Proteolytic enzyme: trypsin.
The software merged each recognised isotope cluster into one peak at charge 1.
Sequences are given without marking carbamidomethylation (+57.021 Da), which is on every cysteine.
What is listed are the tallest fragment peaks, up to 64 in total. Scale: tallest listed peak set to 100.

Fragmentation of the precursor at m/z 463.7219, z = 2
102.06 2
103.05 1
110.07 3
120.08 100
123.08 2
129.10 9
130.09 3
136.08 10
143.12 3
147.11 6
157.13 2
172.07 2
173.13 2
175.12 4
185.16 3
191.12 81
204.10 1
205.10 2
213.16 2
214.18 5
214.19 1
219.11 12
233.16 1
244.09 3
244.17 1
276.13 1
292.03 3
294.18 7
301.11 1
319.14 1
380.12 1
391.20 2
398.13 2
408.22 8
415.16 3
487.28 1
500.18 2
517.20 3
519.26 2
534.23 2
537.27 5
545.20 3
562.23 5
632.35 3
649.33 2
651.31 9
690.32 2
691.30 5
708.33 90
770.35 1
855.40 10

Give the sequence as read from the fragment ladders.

From precursor m/z 463.7219 and charge 2+, the neutral mass comes to 925.429 Da.

Take water plus a proton (19.018) as the start and read the y series from the C-terminus:
y1 147.11: +128.09 = K
y2 294.18: +147.07 = F
y3 408.22: +114.04 = N
y4 537.27: +129.05 = E
y5 651.31: +114.04 = N
y6 708.33: +57.02 = G
y7 855.40: +147.07 = F
Step from the last y ion to MH+: 71.04 = A

b ladder, read from the N-terminal end, beginning with a proton (1.007):
b2 219.11: +218.10 = a gap that could be A + F
b3 276.13: +57.02 = G

The matched peptide is AFGNENFK, calculated mass 925.429 Da.

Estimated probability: 99%
Fragment matches: 147.11 is y1+ | 294.18 is y2+ | 408.22 is y3+ | 537.27 is y4+ | 651.31 is y5+ | 708.33 is y6+ | 855.40 is y7+ | 219.11 is b2+ | 276.13 is b3+ | 129.10 is y1-H2O+ | 130.09 is y1-NH3+ | 391.20 is y3-NH3+ | 519.26 is y4-H2O+ | 690.32 is y6-H2O+ | 691.30 is y6-NH3+ | 191.12 is a2+ | 172.07 is internal GN | 205.10 is internal FG | 244.09 is internal NE | 301.11 is internal GNE | 319.14 is internal FGN | 415.16 is internal GNEN | 102.06 is immonium E | 120.08 is immonium F